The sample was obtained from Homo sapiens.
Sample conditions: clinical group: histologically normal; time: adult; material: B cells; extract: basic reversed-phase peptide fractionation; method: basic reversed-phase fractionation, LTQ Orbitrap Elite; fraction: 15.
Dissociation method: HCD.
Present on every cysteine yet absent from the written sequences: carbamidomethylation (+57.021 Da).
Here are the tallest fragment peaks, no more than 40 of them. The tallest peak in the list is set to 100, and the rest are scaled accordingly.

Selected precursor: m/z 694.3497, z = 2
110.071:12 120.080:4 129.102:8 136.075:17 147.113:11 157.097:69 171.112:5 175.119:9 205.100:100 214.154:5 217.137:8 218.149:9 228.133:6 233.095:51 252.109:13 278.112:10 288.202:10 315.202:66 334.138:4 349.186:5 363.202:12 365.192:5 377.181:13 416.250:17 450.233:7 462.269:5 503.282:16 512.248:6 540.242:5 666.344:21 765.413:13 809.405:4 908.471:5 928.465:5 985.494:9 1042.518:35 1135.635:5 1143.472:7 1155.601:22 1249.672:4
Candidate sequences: {"TMLGGYVYSTPAK": "confident, 99%"}
Modifications: none | Precursor mass error: -0.4 ppm | Cleavages seen: 10 of 12 | Source protein: Arylamine N-acetyltransferase 1 (NAT1, P18440) | Position in protein: 87-99 | Organism: Homo sapiens | Neutral mass: 1386.685 Da | Residues whose order the peaks leave open: T1-M2, G5-Y6
Explained peaks:
110.071 12 unassigned
120.080 4 unassigned
129.102 8 y(1)-H2O
136.075 17 Imm-Y
147.113 11 y(1)
157.097 69 unassigned
171.112 5 internal LG
175.119 9 unassigned
205.100 100 a(2)
214.154 5 unassigned
217.137 8 unassigned
218.149 9 y(2)
228.133 6 internal LGG
233.095 51 b(2)
252.109 13 unassigned
278.112 10 internal GGY
288.202 10 unassigned
315.202 66 y(3)
334.138 4 unassigned
349.186 5 unassigned
363.202 12 unassigned
365.192 5 unassigned
377.181 13 internal GGYV
416.250 17 y(4)
450.233 7 unassigned
462.269 5 unassigned
503.282 16 y(5)
512.248 6 unassigned
540.242 5 unassigned
666.344 21 y(6)
765.413 13 y(7)
809.405 4 unassigned
908.471 5 unassigned
928.465 5 unassigned
985.494 9 y(9)
1042.518 35 y(10)
1135.635 5 unassigned
1143.472 7 unassigned
1155.601 22 y(11)
1249.672 4 unassigned